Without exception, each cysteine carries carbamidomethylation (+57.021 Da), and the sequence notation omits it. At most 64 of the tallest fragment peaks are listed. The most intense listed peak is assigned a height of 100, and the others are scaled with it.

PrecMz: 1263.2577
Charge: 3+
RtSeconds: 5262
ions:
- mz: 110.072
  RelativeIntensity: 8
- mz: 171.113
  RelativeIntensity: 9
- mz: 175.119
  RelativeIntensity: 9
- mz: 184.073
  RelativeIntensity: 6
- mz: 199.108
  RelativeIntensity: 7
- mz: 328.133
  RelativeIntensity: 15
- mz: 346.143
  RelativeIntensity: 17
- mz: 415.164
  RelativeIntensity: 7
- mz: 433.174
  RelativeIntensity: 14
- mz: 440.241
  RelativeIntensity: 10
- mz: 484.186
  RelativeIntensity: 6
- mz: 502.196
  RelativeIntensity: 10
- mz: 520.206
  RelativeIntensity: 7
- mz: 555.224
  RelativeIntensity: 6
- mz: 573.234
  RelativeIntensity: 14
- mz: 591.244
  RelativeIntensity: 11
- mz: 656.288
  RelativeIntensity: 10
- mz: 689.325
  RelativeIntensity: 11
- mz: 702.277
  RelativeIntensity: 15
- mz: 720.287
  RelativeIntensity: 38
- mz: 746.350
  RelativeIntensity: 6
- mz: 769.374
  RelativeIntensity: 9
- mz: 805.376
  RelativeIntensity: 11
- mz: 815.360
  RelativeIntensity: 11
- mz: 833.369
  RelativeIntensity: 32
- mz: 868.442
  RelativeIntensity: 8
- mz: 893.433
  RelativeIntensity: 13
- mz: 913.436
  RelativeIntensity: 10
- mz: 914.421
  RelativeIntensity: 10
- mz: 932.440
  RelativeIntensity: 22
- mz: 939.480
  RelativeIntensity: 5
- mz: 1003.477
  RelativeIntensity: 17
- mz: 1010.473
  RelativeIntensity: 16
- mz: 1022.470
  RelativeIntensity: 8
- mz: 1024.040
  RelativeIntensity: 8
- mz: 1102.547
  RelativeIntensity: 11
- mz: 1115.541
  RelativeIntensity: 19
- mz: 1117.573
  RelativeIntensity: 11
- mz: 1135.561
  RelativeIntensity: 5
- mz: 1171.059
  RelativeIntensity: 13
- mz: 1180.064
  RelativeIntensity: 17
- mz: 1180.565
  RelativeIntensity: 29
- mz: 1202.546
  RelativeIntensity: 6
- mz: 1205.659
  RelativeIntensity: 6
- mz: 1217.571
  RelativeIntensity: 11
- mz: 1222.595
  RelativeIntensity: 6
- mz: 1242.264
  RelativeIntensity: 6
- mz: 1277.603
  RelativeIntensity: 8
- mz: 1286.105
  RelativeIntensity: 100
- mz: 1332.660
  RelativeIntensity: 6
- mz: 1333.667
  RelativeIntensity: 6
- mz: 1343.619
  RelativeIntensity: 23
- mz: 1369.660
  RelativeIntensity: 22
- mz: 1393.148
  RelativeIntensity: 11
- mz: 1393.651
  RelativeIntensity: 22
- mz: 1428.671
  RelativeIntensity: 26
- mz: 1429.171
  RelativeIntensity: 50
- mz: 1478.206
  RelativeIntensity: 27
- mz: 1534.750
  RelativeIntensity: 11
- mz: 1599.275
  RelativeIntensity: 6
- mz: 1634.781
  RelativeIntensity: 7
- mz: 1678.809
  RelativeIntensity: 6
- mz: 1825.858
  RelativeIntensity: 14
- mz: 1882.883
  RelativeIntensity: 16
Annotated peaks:
1286.11,y23^2+
1429.17,y26^2+ 13C
720.29,b7
833.37,b8
1180.57,y21^2+ 13C
1478.21,y27^2+
1428.67,y26^2+
1343.62,y24^2+
1369.66,y12
932.44,b9
1393.65,y25^2+ 13C
1115.54,y20^2+
1003.48,b10
1180.06,y21^2+
346.14,b3
1010.47,y18^2+
1882.88,y17
328.13,b3-18
702.28,b7-18
433.17,b4
1825.86,y16
573.23,b6-18
1171.06,y21-18^2+
893.43,y8
1393.15,y25^2+
689.33,int. PDEPIH
1217.57,b12
815.36,b8-18
591.24,b6
1534.75,y28^2+
1102.55,b11
805.38,a8
502.20,b5-18
913.44,y16^2+
914.42,b9-18
656.29,b7-64
175.12,y1
171.11,a2
769.37,b8-64
868.44,b9-64
110.07,immonium H
1022.47,y9
520.21,b5
199.11,b2
415.16,b4-18
1634.78,y30^2+
1599.28,y29^2+
1222.60,y11
939.48,b10-64
1135.56,y10
Candidates, best first:
  PTM[Oxidation]SSAEIVAVDPDEPIHGPPFDFSLESSTSEVQR (secure, 99%)
Modifications: oxidation on M3
Chemical formula: C164H251N41O60S
Error: -1.5 ppm
From protein: Desmocollin-2 (DSC2, Q02487)
Residues: 587-621
Organism: Homo sapiens
Precursor neutral mass: 3786.751 Da
Order taken from the database: P1-T2, P13-D14, P16-I17, P20-D23, S28-Q34

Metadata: The sample derives from Homo sapiens. Experimental condition: material: saliva; clinical group: healthy; fraction: 4. The proteins had been digested by trypsin. The data were collected using HCD fragmentation.